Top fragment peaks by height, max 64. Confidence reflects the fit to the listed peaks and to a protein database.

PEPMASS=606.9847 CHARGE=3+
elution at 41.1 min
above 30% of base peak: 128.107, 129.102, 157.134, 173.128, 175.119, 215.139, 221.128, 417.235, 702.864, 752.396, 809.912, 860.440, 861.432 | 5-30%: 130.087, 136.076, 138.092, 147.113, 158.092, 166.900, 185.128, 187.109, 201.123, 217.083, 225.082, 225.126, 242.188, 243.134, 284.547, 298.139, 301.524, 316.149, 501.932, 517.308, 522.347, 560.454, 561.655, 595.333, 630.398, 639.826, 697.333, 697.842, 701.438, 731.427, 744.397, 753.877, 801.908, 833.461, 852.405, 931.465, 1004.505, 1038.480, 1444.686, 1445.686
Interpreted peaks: {"int AL-CO": 157.134, "y(1)-NH3": 158.092, "a(2)": 173.128, "y(1)": 175.119, "int AL": 185.128, "b(2)": 201.123, "int TD": 217.083, "int LK": 242.188, "b(3)-H2O": 298.139, "b(3)": 316.149, "y(4)": 517.308, "y(5)": 630.398, "y(6)": 701.438, "y(12)++": 702.864, "y(13)++": 752.396, "y(14)++": 809.912, "y(15)++": 860.440}
Proposed peptide: VTDVTDRAMEALKVDR
Match confidence: 99%
Theoretical neutral mass: 1817.9305 Da
Error: +0.9 ppm
Share of listed intensity explained: 48%
Cleavages seen: 8 of 15
Neutral mass: 1817.932 Da

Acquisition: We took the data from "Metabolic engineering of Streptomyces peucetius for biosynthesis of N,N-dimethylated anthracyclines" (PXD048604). Sample: Streptomyces peucetius subsp. caesius. Protease: trypsin. Mass spectrometer: Q Exactive HF. Fragmentation method: HCD.